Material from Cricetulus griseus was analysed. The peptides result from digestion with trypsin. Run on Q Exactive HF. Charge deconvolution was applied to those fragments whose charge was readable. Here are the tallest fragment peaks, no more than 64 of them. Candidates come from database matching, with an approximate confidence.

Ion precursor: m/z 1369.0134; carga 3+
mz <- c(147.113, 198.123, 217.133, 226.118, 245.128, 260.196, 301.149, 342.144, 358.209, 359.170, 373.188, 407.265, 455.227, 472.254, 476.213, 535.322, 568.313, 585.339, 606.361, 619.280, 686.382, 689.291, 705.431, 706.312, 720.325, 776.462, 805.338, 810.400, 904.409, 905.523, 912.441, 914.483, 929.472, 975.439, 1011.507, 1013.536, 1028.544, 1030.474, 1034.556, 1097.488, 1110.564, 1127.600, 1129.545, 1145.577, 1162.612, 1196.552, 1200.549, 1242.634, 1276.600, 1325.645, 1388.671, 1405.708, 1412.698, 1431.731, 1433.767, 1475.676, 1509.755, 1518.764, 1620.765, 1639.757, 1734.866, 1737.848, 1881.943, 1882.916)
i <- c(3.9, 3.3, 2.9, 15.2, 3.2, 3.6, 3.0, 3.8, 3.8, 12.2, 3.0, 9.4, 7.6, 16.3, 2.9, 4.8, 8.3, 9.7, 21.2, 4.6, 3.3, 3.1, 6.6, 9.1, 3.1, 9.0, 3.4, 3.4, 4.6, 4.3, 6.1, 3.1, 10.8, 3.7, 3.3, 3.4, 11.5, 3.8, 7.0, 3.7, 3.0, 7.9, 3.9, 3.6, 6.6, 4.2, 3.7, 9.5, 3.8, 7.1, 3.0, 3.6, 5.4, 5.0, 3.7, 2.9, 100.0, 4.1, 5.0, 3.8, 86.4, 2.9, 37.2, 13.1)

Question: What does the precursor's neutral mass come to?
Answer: A neutral mass of 4104.018 Da follows from (m/z − 1.00728) × 3.

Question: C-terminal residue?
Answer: Lysine (K).

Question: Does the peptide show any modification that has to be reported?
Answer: No.

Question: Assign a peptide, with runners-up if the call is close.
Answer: NPFLITNEVVDYISGGGFSNVFPQPSYQEEAVAQFLK
Confidence in the match: confident

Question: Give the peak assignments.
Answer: 147.113 = y1 | 198.123 = PQ-CO internal | 217.133 = PF-CO internal | 226.118 = PQ internal | 245.128 = PF internal | 260.196 = y2 | 301.149 = SNV internal | 342.144 = b3-NH3 | 358.209 = PFL internal | 359.170 = b3 | 373.188 = FPQ internal | 407.265 = y3 | 455.227 = b4-NH3 | 472.254 = b4 | 476.213 = QPSY internal | 535.322 = y4 | 568.313 = b5-NH3 | 585.339 = b5 | 606.361 = y5 | 686.382 = b6 | 705.431 = y6 | 776.462 = y7 | 810.400 = y14-H2O(2+) | 905.523 = y8 | 912.441 = b8-NH3 | 929.472 = b8 | 1011.507 = b9-NH3 | 1028.544 = b9 | 1034.556 = y9 | 1110.564 = b10-NH3 | 1127.600 = b10 | 1145.577 = y10-NH3 | 1162.612 = y10 | 1242.634 = b11 | 1325.645 = y11 | 1388.671 = b12-NH3 | 1405.708 = b12 | 1412.698 = y12 | 1509.755 = y13 | 1518.764 = b13 | 1620.765 = y14-NH3 | 1734.866 = y15 | 1881.943 = y16

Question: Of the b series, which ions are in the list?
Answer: b3, b4, b5, b6, b8, b9, b10, b11, b12 and b13.

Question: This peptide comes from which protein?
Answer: Tripeptidyl-peptidase 1 (Tpp1, A0A9J7JBR7), residues 404 to 440; it is shared, with other genes numbering 2.

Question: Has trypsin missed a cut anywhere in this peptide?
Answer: None.

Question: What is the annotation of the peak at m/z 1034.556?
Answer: Ion: y9. m/z: 1034.556. Corresponds to the last 9 residues (EEAVAQFLK), charge 1+.